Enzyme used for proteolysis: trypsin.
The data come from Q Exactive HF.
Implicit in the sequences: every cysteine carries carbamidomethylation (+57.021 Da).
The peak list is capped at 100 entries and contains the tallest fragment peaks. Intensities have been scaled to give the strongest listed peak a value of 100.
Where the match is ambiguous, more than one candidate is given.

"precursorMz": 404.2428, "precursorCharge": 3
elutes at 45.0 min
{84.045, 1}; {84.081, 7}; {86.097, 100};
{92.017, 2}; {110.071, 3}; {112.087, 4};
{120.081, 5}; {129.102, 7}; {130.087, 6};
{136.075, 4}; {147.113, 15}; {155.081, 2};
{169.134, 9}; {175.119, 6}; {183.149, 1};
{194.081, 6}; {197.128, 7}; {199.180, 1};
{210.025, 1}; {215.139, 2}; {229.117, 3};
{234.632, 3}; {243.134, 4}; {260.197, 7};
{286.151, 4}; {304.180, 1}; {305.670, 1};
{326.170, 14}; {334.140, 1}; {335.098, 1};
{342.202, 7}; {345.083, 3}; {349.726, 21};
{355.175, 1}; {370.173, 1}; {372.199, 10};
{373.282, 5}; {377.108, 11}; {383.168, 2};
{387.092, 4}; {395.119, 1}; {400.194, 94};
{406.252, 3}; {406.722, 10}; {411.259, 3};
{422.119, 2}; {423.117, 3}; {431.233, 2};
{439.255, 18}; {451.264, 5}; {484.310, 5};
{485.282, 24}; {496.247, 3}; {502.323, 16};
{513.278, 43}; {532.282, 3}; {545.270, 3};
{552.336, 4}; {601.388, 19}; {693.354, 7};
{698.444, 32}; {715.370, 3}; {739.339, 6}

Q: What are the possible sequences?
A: RENLPVELIK 99%

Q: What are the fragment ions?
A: immonium E-18 = 84.045; immonium K-17 = 84.081; immonium L/I = 86.097; immonium R-17 = 112.087; y1-18 = 129.102; y1-17 = 130.087; y1 = 147.113; int. PV-28 = 169.134; int. PV = 197.128; int. EL-28 = 215.139; int. VE = 229.117; int. EL = 243.134; y2 = 260.197; b2 = 286.151; b5^2 = 305.670; int. PVE = 326.170; int. VEL = 342.202; y6^2 = 349.726; a3 = 372.199; y3 = 373.282; b3-17 = 383.168; b3 = 400.194; int. LPVE = 439.255; y4-18 = 484.310; a4 = 485.282; b4-17 = 496.247; y4 = 502.323; b4 = 513.278; int. PVELI = 552.336; y5 = 601.388; y6 = 698.444